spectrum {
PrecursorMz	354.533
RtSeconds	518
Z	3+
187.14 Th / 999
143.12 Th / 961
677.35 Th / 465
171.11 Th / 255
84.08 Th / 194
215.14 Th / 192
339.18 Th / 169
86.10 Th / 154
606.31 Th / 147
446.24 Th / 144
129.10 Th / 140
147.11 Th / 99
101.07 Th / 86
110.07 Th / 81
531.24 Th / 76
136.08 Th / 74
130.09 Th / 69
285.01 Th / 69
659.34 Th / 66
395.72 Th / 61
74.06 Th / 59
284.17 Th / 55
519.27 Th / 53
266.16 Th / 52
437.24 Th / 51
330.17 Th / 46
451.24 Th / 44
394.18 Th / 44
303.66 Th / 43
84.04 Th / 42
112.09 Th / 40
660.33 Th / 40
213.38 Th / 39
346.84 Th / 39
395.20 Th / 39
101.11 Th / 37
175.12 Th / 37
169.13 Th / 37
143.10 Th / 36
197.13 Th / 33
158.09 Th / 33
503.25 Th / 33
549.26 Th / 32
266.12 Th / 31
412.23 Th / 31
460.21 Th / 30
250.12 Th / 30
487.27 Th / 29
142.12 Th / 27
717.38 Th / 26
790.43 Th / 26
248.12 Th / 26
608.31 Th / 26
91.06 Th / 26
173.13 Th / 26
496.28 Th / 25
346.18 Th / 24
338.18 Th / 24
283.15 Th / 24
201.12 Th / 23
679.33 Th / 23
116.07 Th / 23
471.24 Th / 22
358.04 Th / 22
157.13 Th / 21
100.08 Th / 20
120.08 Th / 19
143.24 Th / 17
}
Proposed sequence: AVTIAGHQHK - near certain
Calculated mass: 1060.5778 Da; Explained intensity: 79%; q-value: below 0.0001; Protein: MoxR-like ATPase (SAMN05192540_2336, A0A1H4PPI1); Observed mass: 1060.577 Da
Annotation: 74.06 y1++, 84.04 immonium Q-NH3, 84.08 immonium K-NH3, 86.10 immonium L/I, 101.07 immonium Q, 101.11 immonium K, 110.07 immonium H, 129.10 y1-H2O, 130.09 y1-NH3, 143.12 a2, 147.11 y1, 171.11 b2, 173.13 int. VT-CO, 187.14 int. TI-CO, 197.13 int. TI-H2O, 201.12 int. VT, 215.14 int. TI, 266.12 int. HQ, 266.16 y2-H2O, 284.17 y2, 303.66 y5++, 339.18 y6++, 395.20 y3-NH3, 395.72 y7++, 412.23 y3, 437.24 y8-H2O++, 446.24 y8++, 487.27 y9-NH3++, 606.31 y5, 660.33 y6-NH3, 677.35 y6, 790.43 y7

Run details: The sample derives from Maribacter sp. MAR_2009_72. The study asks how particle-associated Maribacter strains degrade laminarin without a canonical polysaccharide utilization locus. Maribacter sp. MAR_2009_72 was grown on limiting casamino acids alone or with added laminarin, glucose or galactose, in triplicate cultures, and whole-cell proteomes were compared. Digested with trypsin. For these measurements the instrument was Q Exactive HF and fragmentation was done by HCD.